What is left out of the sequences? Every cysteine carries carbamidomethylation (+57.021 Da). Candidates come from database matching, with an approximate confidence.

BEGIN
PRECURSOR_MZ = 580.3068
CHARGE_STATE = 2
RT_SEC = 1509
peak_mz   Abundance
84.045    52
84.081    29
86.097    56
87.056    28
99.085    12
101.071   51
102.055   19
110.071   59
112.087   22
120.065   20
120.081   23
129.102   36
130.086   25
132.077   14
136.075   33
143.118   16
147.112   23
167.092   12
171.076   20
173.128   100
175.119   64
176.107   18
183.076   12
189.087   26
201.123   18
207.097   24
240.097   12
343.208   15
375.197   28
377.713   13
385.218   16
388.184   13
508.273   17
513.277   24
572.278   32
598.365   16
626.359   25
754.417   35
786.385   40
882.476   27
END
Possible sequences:
1. LRDQLQQAST: 0.99
Precursor mass error: -0.2 ppm
Matched intensity: 39%
Backbone bonds with an ion: 7 of 9
Observed mass: 1158.599 Da
Fragment matches: 86.097 = imm L/I, 84.045 = imm Q-NH3, 101.071 = imm Q, 754.417 = b6, 882.476 = b7, 189.087 = y2-H2O, 626.359 = b5, 207.097 = y2, 513.277 = b4, 112.087 = imm R-NH3, 120.065 = y1, 102.055 = y1-H2O, 385.218 = b3, 598.365 = a5, 388.184 = y4-H2O, 377.713 = b6^2+

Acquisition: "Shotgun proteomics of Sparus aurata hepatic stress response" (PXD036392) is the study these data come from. The sample material stems from Sparus aurata. Sample details: material: liver; trial: net handling; time: 45 days. The protein sample was treated with trypsin for digestion. The mass spectrometer was Q Exactive.